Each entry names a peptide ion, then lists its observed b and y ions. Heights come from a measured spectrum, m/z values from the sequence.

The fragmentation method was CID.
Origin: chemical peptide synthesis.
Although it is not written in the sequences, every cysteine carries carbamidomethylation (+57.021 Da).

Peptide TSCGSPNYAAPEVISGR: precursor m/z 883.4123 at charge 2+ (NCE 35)
(319.172,7) [y3] (432.257,8) [y4] (493.171,6) [b5]
(531.325,4) [y5] (637.330,5) [y12^2] (660.367,1) [y6]
(680.846,2) [y13^2] (704.267,2) [b7] (709.357,1) [y14^2]
(757.420,100) [y7] (789.372,19) [y15^2] (828.457,48) [y8]
(832.888,2) [y16^2] (867.330,8) [b8] (899.495,35) [y9]
(938.367,13) [b9] (1009.404,32) [b10] (1062.558,11) [y10]
(1176.601,3) [y11] (1235.500,3) [b12] (1273.654,77) [y12]
(1334.568,10) [b13] (1360.686,4) [y13] (1417.707,8) [y14]
(1447.652,13) [b14] (1534.684,2) [b15]

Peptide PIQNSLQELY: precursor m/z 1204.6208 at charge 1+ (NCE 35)
(453.246,8) [b4] (540.278,8) [b5] (653.362,13) [b6]
(665.350,5) [y5] (781.420,19) [b7] (866.425,4) [y7]
(910.463,35) [b8] (994.484,8) [y8] (1023.547,100) [b9]
(1107.568,2) [y9]

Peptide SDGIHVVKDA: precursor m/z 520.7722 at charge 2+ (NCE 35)
(203.066,4) [b2] (205.082,13) [y2] (260.088,12) [b3]
(333.177,27) [y3] (334.690,22) [y6^2] (373.172,7) [b4]
(391.232,2) [y7^2] (418.735,4) [b8^2] (419.743,100) [y8^2]
(432.245,28) [y4] (476.248,74) [b9^2] (477.256,5) [y9^2]
(510.231,14) [b5] (531.314,12) [y5] (609.299,27) [b6]
(668.373,39) [y6] (708.367,43) [b7] (781.457,1) [y7]
(836.462,16) [b8] (838.478,5) [y8]

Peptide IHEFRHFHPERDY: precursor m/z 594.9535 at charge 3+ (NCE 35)
(182.081,4) [y1] (251.150,13) [b2] (297.108,1) [y2]
(340.156,5) [y5^2] (380.193,5) [b3] (408.685,5) [y6^2]
(410.714,2) [b6^2] (453.209,3) [y3] (482.220,11) [y7^2]
(484.248,5) [b7^2] (527.261,2) [b4] (550.749,5) [y8^2]
(552.778,19) [b8^2] (582.252,3) [y4] (628.800,3) [y9^2]
(665.826,2) [b10^2] (679.305,43) [y5] (683.362,2) [b5]
(702.334,28) [y10^2] (743.876,1) [b11^2] (766.855,100) [y11^2]
(801.390,3) [b12^2] (816.363,5) [y6] (820.421,4) [b6]
(835.385,7) [y12^2] (963.432,1) [y7] (967.490,5) [b7]
(1104.549,1) [b8]

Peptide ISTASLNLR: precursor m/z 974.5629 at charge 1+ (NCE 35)
(288.203,18) [y2] (302.171,1) [b3] (373.208,14) [b4]
(402.246,32) [y3] (460.240,25) [b5] (515.330,53) [y4]
(573.324,23) [b6] (602.362,55) [y5] (673.399,100) [y6]
(687.367,78) [b7] (774.447,77) [y7] (800.451,88) [b8]
(861.479,38) [y8]